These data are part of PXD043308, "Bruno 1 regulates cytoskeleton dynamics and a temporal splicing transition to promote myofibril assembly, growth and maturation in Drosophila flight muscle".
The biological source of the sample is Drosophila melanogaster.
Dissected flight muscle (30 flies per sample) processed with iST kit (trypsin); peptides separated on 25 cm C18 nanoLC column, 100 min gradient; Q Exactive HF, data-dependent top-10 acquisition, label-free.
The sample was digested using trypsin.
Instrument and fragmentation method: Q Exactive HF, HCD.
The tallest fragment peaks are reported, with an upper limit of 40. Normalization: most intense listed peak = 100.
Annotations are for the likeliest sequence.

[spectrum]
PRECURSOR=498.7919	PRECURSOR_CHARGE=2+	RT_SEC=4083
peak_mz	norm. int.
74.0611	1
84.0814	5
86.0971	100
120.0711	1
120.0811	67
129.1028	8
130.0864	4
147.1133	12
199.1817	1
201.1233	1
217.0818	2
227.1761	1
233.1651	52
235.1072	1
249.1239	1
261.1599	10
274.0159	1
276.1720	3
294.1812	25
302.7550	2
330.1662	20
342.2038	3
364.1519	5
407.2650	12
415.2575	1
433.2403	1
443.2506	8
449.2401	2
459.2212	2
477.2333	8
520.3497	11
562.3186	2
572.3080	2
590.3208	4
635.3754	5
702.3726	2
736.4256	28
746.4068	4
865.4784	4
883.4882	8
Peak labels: 147.1133 [y_1] | 294.1812 [y_2] | 407.2650 [y_3] | 520.3497 [y_4] | 635.3754 [y_5] | 736.4256 [y_6] | 883.4882 [y_7] | 261.1599 [b_2] | 477.2333 [b_4] | 590.3208 [b_5] | 129.1028 [y_1-H2O] | 130.0864 [y_1-NH3] | 276.1720 [y_2-H2O] | 865.4784 [y_7-H2O] | 433.2403 [y_7-H2O^2] | 459.2212 [b_4-H2O] | 572.3080 [b_5-H2O] | 233.1651 [a_2] | 449.2401 [a_4] | 199.1817 [internal-IL-CO] | 217.0818 [internal-TD] | 227.1761 [internal-IL] | 249.1239 [internal-FT] | 330.1662 [internal-TDI] | 342.2038 [internal-DIL] | 364.1519 [internal-FTD] | 443.2506 [internal-TDIL] | 74.0611 [T immonium] | 84.0814 [K-NH3 immonium] | 86.0971 [L/I immonium] | 120.0811 [F immonium]
Best match: LFTDILFK (confidence 0.99)
Chemical formula: C50H77N9O12
Monoisotopic mass: 995.5692 Da
Precursor mass error: +0.1 ppm
Cleavages seen: 7 of 7
Measured neutral mass: 995.569 Da